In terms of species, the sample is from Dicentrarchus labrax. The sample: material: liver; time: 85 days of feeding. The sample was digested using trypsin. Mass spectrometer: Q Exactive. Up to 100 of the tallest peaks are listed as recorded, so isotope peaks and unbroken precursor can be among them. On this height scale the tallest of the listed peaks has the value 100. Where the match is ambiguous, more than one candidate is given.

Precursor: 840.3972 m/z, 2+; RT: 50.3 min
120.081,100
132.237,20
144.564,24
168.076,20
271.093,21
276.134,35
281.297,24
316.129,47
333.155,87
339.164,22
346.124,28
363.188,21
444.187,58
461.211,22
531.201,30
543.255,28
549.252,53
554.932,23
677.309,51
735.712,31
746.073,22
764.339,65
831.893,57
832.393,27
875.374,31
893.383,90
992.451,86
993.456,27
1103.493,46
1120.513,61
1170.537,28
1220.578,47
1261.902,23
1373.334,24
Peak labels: 363.188: y3, 549.252: y5, 677.309: y7, 764.339: y8, 893.383: y9, 992.451: y10, 1120.513: y11, 333.155: b3, 461.211: b4, 875.374: y9-H2O, 1103.493: y11-NH3, 168.076: b2-H2O, 316.129: b3-NH3, 444.187: b4-NH3, 543.255: b5-NH3, 1170.537: b12-H2O, 831.893: prec-NH3²⁺, 276.134: int. FQ, 346.124: int. EES, 120.081: F immonium, 832.393: prec-NH3²⁺ 13C, 993.456: y10 13C
ID: QGFQVQVESGAGEESK
Chance of being right: 99%
Molecular formula: C70H110N20O28 | Error: +0.0 ppm | Matched intensity: 77% | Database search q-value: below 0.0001 | Observed mass: 1678.780 Da | Order not fixed by the main ion series: Q1-F3, G10-A11, G12-E13, E14-K16